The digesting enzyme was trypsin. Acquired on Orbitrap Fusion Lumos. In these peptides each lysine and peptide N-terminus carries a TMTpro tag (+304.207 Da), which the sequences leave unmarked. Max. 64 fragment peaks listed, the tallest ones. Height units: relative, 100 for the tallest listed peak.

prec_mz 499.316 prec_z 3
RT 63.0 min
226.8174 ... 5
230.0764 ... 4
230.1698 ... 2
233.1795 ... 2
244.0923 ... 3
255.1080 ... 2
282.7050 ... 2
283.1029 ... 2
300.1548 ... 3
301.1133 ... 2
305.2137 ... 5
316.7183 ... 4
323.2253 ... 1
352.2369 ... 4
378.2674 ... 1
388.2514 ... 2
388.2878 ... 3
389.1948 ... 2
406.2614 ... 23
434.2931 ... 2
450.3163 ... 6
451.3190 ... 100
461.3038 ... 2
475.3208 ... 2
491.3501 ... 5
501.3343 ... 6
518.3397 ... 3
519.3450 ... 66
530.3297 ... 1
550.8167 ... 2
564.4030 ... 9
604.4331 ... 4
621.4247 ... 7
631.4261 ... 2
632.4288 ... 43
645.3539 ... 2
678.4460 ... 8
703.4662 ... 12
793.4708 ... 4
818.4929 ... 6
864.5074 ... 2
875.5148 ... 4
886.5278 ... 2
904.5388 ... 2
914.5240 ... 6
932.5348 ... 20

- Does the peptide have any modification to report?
  No modifications to list.

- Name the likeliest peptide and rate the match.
  1. TIIADGGIK	0.99

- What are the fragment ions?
  internal DGG	230.0764
internal ADG	244.0923
y2^2+	282.7050
internal IAD	300.1548
internal ADGG	301.1133
tag ion	305.2137
a1	378.2674
b1	406.2614
y1-17	434.2931
y1	451.3190
a2	491.3501
b2-18	501.3343
b2	519.3450
y2	564.4030
a3	604.4331
y3	621.4247
b3	632.4288
y4	678.4460
b4	703.4662
y5	793.4708
b5	818.4929
y6	864.5074
b6	875.5148
a7	904.5388
b7-18	914.5240
b7	932.5348

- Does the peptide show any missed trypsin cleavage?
  No missed cleavages.

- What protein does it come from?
  Inosine-5'-monophosphate dehydrogenase (guaB, Q6MLD1), residues 332 to 340.

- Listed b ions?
  b1, b2, b3, b4, b5, b6 and b7.